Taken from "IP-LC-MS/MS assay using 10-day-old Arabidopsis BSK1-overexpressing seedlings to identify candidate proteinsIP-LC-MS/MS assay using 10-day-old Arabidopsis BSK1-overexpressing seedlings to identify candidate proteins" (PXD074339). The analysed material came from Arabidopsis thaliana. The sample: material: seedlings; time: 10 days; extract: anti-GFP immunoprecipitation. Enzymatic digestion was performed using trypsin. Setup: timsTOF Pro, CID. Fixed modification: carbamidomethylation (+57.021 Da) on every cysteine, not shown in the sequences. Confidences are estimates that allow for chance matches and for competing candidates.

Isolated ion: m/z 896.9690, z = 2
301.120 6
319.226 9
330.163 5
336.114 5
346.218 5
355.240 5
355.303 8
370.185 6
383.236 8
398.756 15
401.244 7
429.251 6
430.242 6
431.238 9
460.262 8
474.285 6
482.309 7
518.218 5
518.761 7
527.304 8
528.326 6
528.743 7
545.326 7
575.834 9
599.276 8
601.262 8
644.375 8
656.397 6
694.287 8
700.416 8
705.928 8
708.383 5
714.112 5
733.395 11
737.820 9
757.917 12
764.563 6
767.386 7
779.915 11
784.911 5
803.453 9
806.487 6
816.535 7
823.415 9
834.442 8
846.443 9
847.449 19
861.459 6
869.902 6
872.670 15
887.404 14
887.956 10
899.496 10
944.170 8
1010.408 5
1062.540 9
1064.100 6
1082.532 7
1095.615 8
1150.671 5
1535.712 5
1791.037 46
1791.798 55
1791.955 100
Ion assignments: y6+ at 733.395, y7+ +T at 834.442, y15++ at 847.449, b3+ +VFV at 346.218, b5+ +GG at 460.262
ID: VFVGGLAWETQSETLR
How sure: 90%
Other contenders: none found
Elemental formula: C81H125N21O25
Share of listed intensity explained: 7%
Bonds covered: 5 of 15
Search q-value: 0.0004
Measured neutral mass: 1791.923 Da